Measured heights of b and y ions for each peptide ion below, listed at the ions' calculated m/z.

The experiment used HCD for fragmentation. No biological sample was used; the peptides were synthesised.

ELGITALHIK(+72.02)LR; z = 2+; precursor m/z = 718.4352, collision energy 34
[175.119,188](y1)  [243.134,87](b2)  [288.203,78](y2)  [300.155,267](b3)
[413.239,27](b4)  [426.277,50](y6(2+))  [461.795,56](y7(2+))  [488.319,200](y3)
[512.319,179](y8(2+))  [514.287,11](b5)  [568.861,46](y9(2+))  [585.324,48](b6)
[597.372,185](y10(2+))  [601.403,262](y4)  [653.914,58](y11(2+))  [698.408,13](b7)
[738.462,632](y5)  [835.467,37](b8)  [851.546,410](y6)  [922.583,442](y7)
[948.551,14](b9)  [1023.631,999](y8)  [1136.715,71](y9)  [1148.667,17](b10)
[1193.736,351](y10)  [1261.751,9](b11)  [1306.821,6](y11)

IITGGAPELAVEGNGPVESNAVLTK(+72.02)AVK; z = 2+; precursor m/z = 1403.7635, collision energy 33
[147.113,223](y1)  [227.175,85](b2)  [246.181,155](y2)  [317.218,284](y3)
[513.303,479](b6)  [517.334,382](y4)  [618.382,640](y5)  [731.466,999](y6)
[739.398,292](b8)  [830.535,350](y7)  [852.483,240](b9)  [901.572,163](y8)
[923.520,189](b10)  [1015.615,218](y9)  [1102.647,523](y10)  [1147.616,124](y22(2+))
[1231.689,277](y11)  [1427.810,460](y13)  [1484.832,792](y14)  [1598.875,222](y15)
[1655.896,859](y16)  [1784.939,559](y17)  [1884.007,329](y18)  [1955.044,199](y19)

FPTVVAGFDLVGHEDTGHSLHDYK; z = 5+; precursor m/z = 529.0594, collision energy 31
[147.113,866](y1)  [245.128,185](b2)  [310.176,999](y2)  [346.176,167](b3)
[425.203,114](y3)  [445.245,502](b4)  [480.216,109](y12(3+))  [499.224,199](y13(3+))
[532.246,530](y14(3+))  [544.313,649](b5)  [562.262,162](y4)  [569.941,138](y15(3+))
[586.770,75](y10(2+))  [608.283,354](y16(3+))  [615.350,193](b6)  [651.291,87](y11(2+))
[672.372,434](b7)  [675.346,108](y5)  [676.313,483](y18(3+))  [719.821,60](y12(2+))
[748.332,946](y13(2+))  [762.378,262](y6)  [797.866,256](y14(2+))  [843.412,15](b16(2+))
[854.408,46](y15(2+))  [911.921,237](y16(2+))  [934.467,32](b9)  [956.458,102](y8)
[1057.506,27](y9)  [1172.533,41](y10)  [1301.576,28](y11)

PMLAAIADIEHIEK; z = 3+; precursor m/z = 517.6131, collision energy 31
[147.113,540](y1)  [195.123,677](y3(2+))  [229.101,999](b2)  [263.653,25](y4(2+))
[276.155,343](y2)  [328.174,18](y5(2+))  [342.185,552](b3)  [384.716,239](y6(2+))
[389.239,276](y3)  [413.222,390](b4)  [442.230,152](y7(2+))  [477.748,160](y8(2+))
[484.259,897](b5)  [526.298,375](y4)  [534.290,108](y9(2+))  [569.809,101](y10(2+))
[581.800,31](b11(2+))  [597.343,318](b6)  [605.327,35](y11(2+))  [638.342,42](b12(2+))
[655.341,446](y5)  [661.869,133](y12(2+))  [668.380,47](b7)  [702.863,36](b13(2+))
[727.390,58](y13(2+))  [768.425,334](y6)  [783.407,93](b8)  [883.452,680](y7)
[896.491,5](b9)  [954.489,872](y8)  [1067.573,237](y9)  [1138.610,196](y10)
[1209.647,147](y11)

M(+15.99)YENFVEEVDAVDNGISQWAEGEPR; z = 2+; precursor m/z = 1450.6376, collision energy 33
[175.119,122](y1)  [272.172,999](y2)  [311.106,200](b2)  [440.149,211](b3)
[458.236,298](y4)  [587.278,222](y5)  [658.315,192](y6)  [701.260,447](b5)
[844.395,172](y7)  [1059.485,453](y9)  [1229.591,293](y11)  [1343.634,247](y12)
[1458.661,567](y13)  [1557.729,214](y14)  [1628.766,140](y15)  [1743.793,177](y16)

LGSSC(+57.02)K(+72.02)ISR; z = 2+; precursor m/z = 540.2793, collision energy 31
[171.113,781](b2)  [175.119,999](y1)  [258.145,91](b3)  [262.151,530](y2)
[375.235,269](y3)  [483.737,49](y8(2+))  [575.351,548](y4)  [705.324,31](b6)
[909.446,26](y7)  [966.467,782](y8)

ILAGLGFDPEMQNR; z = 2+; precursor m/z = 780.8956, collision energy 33
[175.119,125](y1)  [227.175,236](b2)  [298.213,33](b3)  [355.234,135](b4)
[417.220,28](y3)  [525.340,47](b6)  [548.261,56](y4)  [774.356,999](y6)
[889.383,157](y7)  [1036.452,80](y8)  [1093.473,480](y9)  [1206.557,65](y10)
[1263.579,135](y11)  [1334.616,155](y12)

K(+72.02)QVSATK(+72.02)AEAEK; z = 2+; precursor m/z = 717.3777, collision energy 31
[147.113,182](y1)  [276.155,74](y2)  [329.182,999](b2)  [344.187,12](b6(2+))
[347.193,160](y3)  [374.198,8](y6(2+))  [428.250,281](b3)  [444.245,4](b7(2+))
[476.235,109](y4)  [479.764,10](b8(2+))  [547.272,230](y5)  [553.290,57](y10(2+))
[586.320,111](b5)  [687.367,8](b6)  [747.388,79](y6)  [848.436,159](y7)
[919.473,234](y8)  [958.520,5](b8)  [1006.505,684](y9)  [1087.563,40](b9)
[1105.573,646](y10)  [1233.632,91](y11)  [1287.643,5](b11)

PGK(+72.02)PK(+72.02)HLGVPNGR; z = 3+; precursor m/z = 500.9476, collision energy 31
[155.081,123](b2)  [175.119,146](y1)  [178.102,2](b3(2+))  [222.122,102](y4(2+))
[232.140,39](y2)  [271.656,11](y5(2+))  [326.687,5](b5(2+))  [346.183,42](y3)
[355.198,540](b3)  [356.709,8](y7(2+))  [395.216,645](b6(2+))  [425.238,178](y8(2+))
[443.236,921](y4)  [451.758,183](b7(2+))  [480.269,291](b8(2+))  [525.296,51](y9(2+))
[529.803,112](b9(2+))  [542.305,126](y5)  [573.823,494](y10(2+))  [599.326,999](y6)
[635.351,32](b11(2+))  [652.366,197](b5)  [663.862,1](b12(2+))  [673.881,89](y11(2+))
[702.391,289](y12(2+))  [712.410,490](y7)  [789.425,211](b6)  [849.469,121](y8)
[902.509,6](b7)  [959.531,37](b8)  [1049.585,13](y9)  [1058.599,18](b9)
[1146.638,70](y10)

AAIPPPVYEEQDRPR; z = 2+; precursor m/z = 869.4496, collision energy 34
[143.081,29](b2)  [175.119,118](y1)  [256.166,68](b3)  [272.172,98](y2)
[428.273,213](y3)  [644.818,74](y10(2+))  [671.358,45](y5)  [693.344,373](y11(2+))
[733.867,94](b13(2+))  [741.870,999](y12(2+))  [798.412,55](y13(2+))  [1092.507,31](y8)
[1288.628,99](y10)  [1385.681,140](y11)  [1482.734,118](y12)

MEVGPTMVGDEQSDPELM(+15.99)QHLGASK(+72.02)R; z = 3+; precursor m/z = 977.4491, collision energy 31
[175.119,339](y1)  [261.090,999](b2)  [360.159,221](b3)  [375.235,13](y2)
[417.180,175](b4)  [420.738,31](y7(2+))  [462.267,151](y3)  [533.304,150](y4)
[590.326,633](y5)  [614.827,80](y10(2+))  [615.281,278](b6)  [703.410,113](y6)
[727.875,712](y12(2+))  [746.321,43](b7)  [785.388,53](y13(2+))  [828.904,80](y14(2+))
[840.469,220](y7)  [845.390,76](b8)  [957.455,281](y16(2+))  [968.527,74](y8)
[1014.968,148](y17(2+))  [1043.479,939](y18(2+))  [1093.013,91](y19(2+))  [1115.563,50](y9)
[1158.533,158](y20(2+))  [1199.522,43](b22(2+))  [1209.057,68](y21(2+))  [1257.584,110](y22(2+))
[1278.556,15](b24(2+))  [1286.094,53](y23(2+))  [1400.150,95](y25(2+))  [1454.742,114](y12)
[1569.769,50](y13)  [1784.860,11](y15)